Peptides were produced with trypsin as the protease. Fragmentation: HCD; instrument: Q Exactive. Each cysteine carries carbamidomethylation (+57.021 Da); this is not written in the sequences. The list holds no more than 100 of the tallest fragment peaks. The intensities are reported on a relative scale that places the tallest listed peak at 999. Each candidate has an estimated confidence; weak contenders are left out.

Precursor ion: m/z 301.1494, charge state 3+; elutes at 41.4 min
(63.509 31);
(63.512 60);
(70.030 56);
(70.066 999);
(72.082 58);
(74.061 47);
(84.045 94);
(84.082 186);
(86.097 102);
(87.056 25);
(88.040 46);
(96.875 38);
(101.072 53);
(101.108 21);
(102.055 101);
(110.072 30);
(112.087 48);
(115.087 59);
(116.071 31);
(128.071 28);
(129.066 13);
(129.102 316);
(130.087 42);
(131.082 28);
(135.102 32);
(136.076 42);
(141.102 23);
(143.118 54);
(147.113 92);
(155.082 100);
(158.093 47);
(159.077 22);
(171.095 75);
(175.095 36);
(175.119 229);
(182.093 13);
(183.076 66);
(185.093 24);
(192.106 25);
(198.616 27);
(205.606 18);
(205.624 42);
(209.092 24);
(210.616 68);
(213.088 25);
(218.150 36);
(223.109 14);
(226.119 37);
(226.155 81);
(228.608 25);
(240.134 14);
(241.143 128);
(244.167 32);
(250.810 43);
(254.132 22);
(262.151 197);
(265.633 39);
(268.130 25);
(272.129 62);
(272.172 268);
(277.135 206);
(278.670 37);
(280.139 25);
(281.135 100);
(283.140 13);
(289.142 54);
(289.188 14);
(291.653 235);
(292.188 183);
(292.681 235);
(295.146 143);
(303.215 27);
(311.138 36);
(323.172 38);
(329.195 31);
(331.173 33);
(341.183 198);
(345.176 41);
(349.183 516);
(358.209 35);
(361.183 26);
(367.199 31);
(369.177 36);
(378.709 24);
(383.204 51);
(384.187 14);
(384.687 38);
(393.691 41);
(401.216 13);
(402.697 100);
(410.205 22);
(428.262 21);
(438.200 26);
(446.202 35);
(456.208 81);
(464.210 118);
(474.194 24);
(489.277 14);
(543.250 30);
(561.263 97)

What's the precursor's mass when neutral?
900.426 Da, found by subtracting 1.00728 from the m/z and multiplying the difference by 3.

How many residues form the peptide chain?
8 residues.

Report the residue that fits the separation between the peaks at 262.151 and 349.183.
The residue matching the gap of 87.032 is serine (S), residue mass 87.032.

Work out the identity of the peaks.
y1: 175.119
y2: 262.151
y3: 349.183
y3 2+: 175.095
y4: 464.210
y5: 561.263
y5 2+: 281.135
y7 2+: 402.697
b2: 226.155
b3: 341.183
b3 2+: 171.095
b5 2+: 277.135
y1-NH3: 158.093
y3-H2O: 331.173
y4-H2O: 446.202
y5-H2O: 543.250
y5-H2O 2+: 272.129
y7-H2O 2+: 393.691
b3-H2O: 323.172
b4-H2O 2+: 210.616
b5-H2O 2+: 268.130
precursor-H2O 3+: 295.146
internal DP-CO: 185.093
internal DP: 213.088
internal KDPD: 456.208
P immonium: 70.066
K-NH3 immonium: 84.082
D immonium: 88.040
K immonium: 101.108
R-NH3 immonium: 112.087

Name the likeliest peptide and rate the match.
PKDPDSSR (prob. 99%)

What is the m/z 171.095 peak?
The identity of the m/z 171.095 peak is b3 2+: the first 3 residues (PKD), charge 2+.

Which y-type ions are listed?
y1, y2, y3, y4, y5 and y7.